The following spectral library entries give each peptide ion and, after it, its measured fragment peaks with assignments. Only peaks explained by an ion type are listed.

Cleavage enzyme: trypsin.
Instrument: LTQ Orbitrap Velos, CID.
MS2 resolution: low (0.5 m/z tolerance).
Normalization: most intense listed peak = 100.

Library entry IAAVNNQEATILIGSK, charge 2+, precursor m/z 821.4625
291.05 29.08 [y3]
327.21 12.30 [a4]
404.22 14.86 [y4]
517.34 40.55 [y5]
630.47 15.19 [y6]
693.82 17.69 [y13++]
720.59 20.51 [y14-H2O++]
729.49 31.59 [y14++]
731.52 25.78 [y7]
765.13 12.70 [y15++]
802.53 38.18 [y8]
931.53 51.03 [y9]
932.48 13.83 [y9 M+1]
1059.49 30.37 [y10]
1173.64 35.74 [y11]
1174.71 12.85 [y11 M+1]
1287.65 100.00 [y12]
1288.65 34.11 [y12 M+1]
1351.81 19.85 [b13]
Posterior probability: 0.99

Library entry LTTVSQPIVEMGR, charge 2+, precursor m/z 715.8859
298.18 5.83 [b3-H2O]
397.33 10.05 [b4-H2O]
484.31 4.83 [b5-H2O]
492.28 16.02 [y4]
591.47 9.31 [y5]
600.10 27.64 [y11-H2O++]
609.01 25.42 [y11++]
612.42 18.09 [b6-H2O]
630.44 18.53 [b6]
631.43 5.29 [b6 M+1]
659.61 5.28 [y12++]
706.74 22.08 [p-H2O++]
801.54 100.00 [y7]
802.51 37.04 [y7 M+1]
921.67 4.84 [b9-H2O]
929.55 21.70 [y8]
930.59 10.36 [y8 M+1]
939.62 4.85 [b9]
1016.62 56.98 [y9]
1017.63 29.71 [y9 M+1]
1115.71 6.03 [y10]
1216.72 5.62 [y11]
Posterior probability: 0.99

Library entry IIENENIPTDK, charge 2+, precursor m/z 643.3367
227.07 6.77 [b2]
442.24 9.89 [a4 or y4-H2O]
460.26 100.00 [y4]
530.21 10.71 [y9++]
573.34 5.73 [y5]
582.30 7.17 [b5-NH3]
599.43 5.87 [b5]
634.19 18.97 [p-H2O++]
687.38 11.85 [y6]
696.43 6.28 [b6-NH3]
713.41 6.59 [b6]
808.50 5.74 [b7-H2O]
809.44 41.65 [b7-NH3]
810.51 7.09 [b7-NH3 M+1]
816.45 6.04 [y7]
826.41 62.60 [b7]
827.44 11.25 [b7 M+1]
930.48 18.18 [y8]
1042.59 7.98 [y9-NH3]
1059.52 61.67 [y9]
1060.55 11.67 [y9 M+1]
Posterior probability: 0.99

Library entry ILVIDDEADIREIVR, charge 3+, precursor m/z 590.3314
199.09 3.36 [a2]
227.11 5.03 [b2]
326.19 2.42 [b3]
393.39 3.42 [y6++]
515.02 4.47 [y13+++]
666.05 14.90 [y11++]
722.63 37.74 [y12++]
763.09 2.22 [y13-H2O++]
772.15 100.00 [y13++]
828.71 6.29 [y14++]
Posterior probability: 0.99

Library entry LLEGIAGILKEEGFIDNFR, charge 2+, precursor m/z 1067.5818
436.20 39.55 [y3]
654.38 27.20 [b7]
767.47 29.74 [b8]
868.46 57.08 [y7]
869.55 25.63 [y7 M+1]
881.25 20.50 [y16-H2O++]
889.99 36.87 [y16++]
945.74 19.70 [y17-H2O++]
954.69 40.99 [y17++]
997.56 49.44 [y8]
998.52 31.93 [y8 M+1]
1126.59 76.90 [y9]
1127.57 29.27 [y9 M+1]
1254.61 100.00 [y10]
1255.70 44.17 [y10 M+1]
1266.75 25.07 [b12]
1367.72 82.57 [y11]
1368.77 71.19 [y11 M+1]
1537.85 62.50 [y13]
1538.84 45.12 [y13 M+1]
1608.89 55.08 [y14]
1609.95 34.99 [y14 M+1]
1698.97 39.14 [b16]
1699.96 26.68 [b16 M+1]
Posterior probability: 0.99